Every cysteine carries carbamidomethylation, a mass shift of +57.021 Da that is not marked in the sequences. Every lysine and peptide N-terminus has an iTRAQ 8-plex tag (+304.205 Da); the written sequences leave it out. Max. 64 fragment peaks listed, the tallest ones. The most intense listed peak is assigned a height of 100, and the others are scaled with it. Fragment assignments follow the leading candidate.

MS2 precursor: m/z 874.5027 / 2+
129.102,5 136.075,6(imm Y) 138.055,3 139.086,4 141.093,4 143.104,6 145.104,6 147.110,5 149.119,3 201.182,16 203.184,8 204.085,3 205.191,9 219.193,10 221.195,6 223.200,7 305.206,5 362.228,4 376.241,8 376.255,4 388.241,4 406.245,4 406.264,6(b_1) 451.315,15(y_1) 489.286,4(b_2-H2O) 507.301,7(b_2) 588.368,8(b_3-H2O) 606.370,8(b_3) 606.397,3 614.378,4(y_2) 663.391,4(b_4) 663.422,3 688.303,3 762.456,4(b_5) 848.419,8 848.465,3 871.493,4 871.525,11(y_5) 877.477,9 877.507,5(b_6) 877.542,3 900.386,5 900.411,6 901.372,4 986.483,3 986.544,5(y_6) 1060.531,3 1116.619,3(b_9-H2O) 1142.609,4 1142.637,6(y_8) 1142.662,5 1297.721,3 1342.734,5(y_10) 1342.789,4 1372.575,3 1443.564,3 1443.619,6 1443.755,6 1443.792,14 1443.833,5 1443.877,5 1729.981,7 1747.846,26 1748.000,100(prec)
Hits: {"TTVGVDGSLYK": "very high, 99%"}
PTMs: only the fixed ones | Chemical formula: C64[13C]14H130N18[15N]2O24 | Monoisotopic mass: 1746.9977 Da | Error: -3.9 ppm | Cleavages seen: 8 of 10 | From protein: hexokinase (HK1, A0ABI7Y7U3) | Residues: 547-557 | Protein's organism: Felis catus | Residues whose order the peaks leave open: G7-L9

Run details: The sample under study is from Felis catus. Recorded for this sample: time: 7 days post-infection. Digestion protease: trypsin. The instrument used was TripleTOF 5600.